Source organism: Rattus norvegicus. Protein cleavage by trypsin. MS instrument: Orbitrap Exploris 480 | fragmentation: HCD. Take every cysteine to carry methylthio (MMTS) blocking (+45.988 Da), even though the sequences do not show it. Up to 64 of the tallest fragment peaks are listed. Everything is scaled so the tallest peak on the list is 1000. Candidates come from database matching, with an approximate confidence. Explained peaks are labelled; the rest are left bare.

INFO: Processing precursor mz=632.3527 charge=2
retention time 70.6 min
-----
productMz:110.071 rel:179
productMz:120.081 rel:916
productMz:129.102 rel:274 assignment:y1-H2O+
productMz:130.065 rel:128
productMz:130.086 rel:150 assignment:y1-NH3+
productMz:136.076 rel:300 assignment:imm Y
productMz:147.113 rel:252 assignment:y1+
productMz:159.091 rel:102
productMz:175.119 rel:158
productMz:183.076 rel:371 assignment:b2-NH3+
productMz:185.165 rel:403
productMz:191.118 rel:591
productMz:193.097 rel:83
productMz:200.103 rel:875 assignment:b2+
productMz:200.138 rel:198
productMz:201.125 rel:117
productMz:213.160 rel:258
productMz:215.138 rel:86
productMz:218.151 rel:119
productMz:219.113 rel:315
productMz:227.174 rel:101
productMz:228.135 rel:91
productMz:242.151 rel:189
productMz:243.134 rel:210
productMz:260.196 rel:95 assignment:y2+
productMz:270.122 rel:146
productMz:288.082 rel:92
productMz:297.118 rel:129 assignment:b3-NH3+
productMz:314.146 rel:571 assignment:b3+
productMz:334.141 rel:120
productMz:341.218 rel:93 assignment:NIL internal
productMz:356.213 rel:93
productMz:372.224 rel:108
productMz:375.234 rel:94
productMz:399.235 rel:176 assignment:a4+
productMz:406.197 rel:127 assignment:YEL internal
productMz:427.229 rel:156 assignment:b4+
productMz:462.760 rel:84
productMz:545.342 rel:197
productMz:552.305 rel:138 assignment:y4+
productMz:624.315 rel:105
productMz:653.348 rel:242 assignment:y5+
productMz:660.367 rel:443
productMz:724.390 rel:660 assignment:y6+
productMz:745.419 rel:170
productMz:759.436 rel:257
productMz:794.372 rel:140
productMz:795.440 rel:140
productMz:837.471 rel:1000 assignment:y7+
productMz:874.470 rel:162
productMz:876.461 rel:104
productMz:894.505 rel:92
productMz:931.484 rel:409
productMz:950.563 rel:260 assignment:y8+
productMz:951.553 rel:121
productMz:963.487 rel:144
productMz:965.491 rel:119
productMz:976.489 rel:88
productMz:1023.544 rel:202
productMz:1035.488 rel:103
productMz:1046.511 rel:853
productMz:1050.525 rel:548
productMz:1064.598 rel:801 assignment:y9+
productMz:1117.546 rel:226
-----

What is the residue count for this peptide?
It contains 11 residues.

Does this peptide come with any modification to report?
Negative.

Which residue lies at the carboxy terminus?
Lysine, written K.

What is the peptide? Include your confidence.
AQNILATYELK
P(correct): 99%
Likely also present: FADGDVDAVLSR, 2+, precursor 632.81. Ions: y1+ 175.12, b2+ 219.11, b3+ 334.14, y3+ 375.23, y5+ 545.34, y6+ 660.37, y7+ 759.44, y9+ 931.48, y10+ 1046.51, y11+ 1117.55